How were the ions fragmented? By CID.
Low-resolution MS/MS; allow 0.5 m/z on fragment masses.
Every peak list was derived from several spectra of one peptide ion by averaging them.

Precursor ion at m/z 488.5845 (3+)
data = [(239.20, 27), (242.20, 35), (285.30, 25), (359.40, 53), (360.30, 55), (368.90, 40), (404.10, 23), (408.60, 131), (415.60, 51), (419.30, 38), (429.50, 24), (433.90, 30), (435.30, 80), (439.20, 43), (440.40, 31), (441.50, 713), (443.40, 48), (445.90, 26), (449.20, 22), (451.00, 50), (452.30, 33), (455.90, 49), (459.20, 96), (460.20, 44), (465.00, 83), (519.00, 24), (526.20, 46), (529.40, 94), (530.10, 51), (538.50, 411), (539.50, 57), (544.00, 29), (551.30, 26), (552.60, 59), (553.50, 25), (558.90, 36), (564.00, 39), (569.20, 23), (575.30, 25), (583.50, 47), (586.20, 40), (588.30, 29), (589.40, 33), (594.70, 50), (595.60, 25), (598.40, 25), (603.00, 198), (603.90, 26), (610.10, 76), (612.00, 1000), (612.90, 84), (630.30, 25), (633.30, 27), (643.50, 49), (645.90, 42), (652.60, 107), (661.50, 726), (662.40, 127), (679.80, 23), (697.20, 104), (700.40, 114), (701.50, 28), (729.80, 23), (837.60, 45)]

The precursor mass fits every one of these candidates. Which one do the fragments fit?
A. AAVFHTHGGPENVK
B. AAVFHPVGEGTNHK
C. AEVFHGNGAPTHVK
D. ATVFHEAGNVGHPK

A fits best. Number of matched b and y ions: 14 for A, 6 for B, 5 for C and 3 for D.

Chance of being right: 0.99
Interpreted peaks:
612.00 → y11 2+
661.50 → y12 2+
441.50 → y12 3+
538.50 → y10 2+
603.00 → y11-H2O 2+
408.60 → y11 3+
700.40 → y7
652.60 → y12-H2O 2+
697.20 → y13 2+
529.40 → y10-H2O 2+
465.00 → y13 3+
360.30 → y3
643.50 → y6
837.60 → y8
242.20 → b3
701.50 → y7 isotope